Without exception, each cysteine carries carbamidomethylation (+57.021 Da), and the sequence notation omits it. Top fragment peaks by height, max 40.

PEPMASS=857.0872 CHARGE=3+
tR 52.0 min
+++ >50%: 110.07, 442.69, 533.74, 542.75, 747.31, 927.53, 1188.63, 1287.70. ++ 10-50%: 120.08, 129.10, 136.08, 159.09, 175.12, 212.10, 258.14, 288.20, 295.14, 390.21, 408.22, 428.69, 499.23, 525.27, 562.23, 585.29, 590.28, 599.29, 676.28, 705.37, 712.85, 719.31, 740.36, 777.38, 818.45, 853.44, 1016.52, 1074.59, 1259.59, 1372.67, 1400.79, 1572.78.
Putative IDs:
  M(+15.99)FLGD(-18.01)NAHLSIINEYLSQSYQK (85%)
Calculated mass: 2568.2319 Da
Mass error: +3.1 ppm
Bonds covered: 13 of 21
Taxon: Homo sapiens
Measured neutral mass: 2568.240 Da
Peak labels: 110.07 = H immonium, 120.08 = F immonium, 129.10 = y1-H2O, 136.08 = Y immonium, 258.14 = y2-NH3, 442.69 = b8 2+, 499.23 = b9 2+, 525.27 = y4, 533.74 = b10-H2O 2+, 542.75 = b10 2+, 562.23 = b5, 590.28 = b11-H2O 2+, 599.29 = b11 2+, 676.28 = b6, 712.85 = b13 2+, 740.36 = y6, 747.31 = b7, 777.38 = b14 2+, 853.44 = y7, 1259.59 = y10, 1372.67 = y11, 1572.78 = y13

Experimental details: The analysed material came from Homo sapiens. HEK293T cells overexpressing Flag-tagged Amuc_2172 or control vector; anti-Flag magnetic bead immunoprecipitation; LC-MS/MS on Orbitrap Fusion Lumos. The sample: strain: HEK293T; material: cells; genotype: overexpression of Flag-tagged Amuc_2172; treatment: bait: Flag-Amuc_2172; extract: anti-Flag immunoprecipitation. Enzyme: trypsin. Spectra were recorded on Orbitrap Fusion Lumos using HCD fragmentation.